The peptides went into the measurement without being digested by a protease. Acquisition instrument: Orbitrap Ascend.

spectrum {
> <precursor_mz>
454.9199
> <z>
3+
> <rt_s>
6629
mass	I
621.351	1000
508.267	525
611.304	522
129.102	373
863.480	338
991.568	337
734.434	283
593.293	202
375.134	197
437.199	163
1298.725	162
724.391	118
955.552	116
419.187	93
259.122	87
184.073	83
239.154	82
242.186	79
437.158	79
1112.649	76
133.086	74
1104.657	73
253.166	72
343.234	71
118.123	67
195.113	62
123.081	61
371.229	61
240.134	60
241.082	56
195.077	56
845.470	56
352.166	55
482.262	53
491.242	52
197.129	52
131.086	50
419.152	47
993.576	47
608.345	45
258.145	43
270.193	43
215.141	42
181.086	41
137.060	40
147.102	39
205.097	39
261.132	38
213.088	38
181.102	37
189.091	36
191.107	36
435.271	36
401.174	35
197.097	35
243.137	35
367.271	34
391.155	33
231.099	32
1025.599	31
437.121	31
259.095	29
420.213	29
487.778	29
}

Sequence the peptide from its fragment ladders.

The precursor at m/z 454.9199, charge 3+, has a neutral mass of 1361.738 Da.

y fragments, read from the C-terminus, starting with one water and one proton (19.018):
y1 205.097: +186.079 = W
y2 352.166: +147.069 = F
y3 508.267: +156.101 = R
y4 621.351: +113.084 = L/I
y5 734.434: +113.083 = L/I
y6 863.480: +129.046 = E
y7 991.568: +128.088 = K
y8 1104.657: +113.089 = L/I
Delta mass, final y ion to intact peptide (MH+): 258.09 = possibly E + E

Reading, N- to C-terminus: [258.09 Da]LKELLRFW (unresolved stretches are given as masses). I and L are not distinguished.

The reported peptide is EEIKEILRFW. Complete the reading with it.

258.09: EE, 258.085 by calculation
Peptide mass: 1361.734 Da (calculated).

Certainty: 99%
Fragment matches: 205.10 is y1; 352.17 is y2; 508.27 is y3; 621.35 is y4; 734.43 is y5; 863.48 is y6; 991.57 is y7; 1104.66 is y8; 259.10 is b2; 491.24 is y3-NH3; 845.47 is y6-H2O; 487.78 is y7-NH3^2+; 608.35 is y9-H2O^2+; 241.08 is b2-H2O; 482.26 is b4-H2O; 611.30 is b5-H2O; 724.39 is b6-H2O; 993.58 is b8-H2O; 231.10 is a2; 240.13 is int(KE-H2O); 242.19 is int(IK); 258.15 is int(KE); 270.19 is int(LR); 371.23 is int(EIK)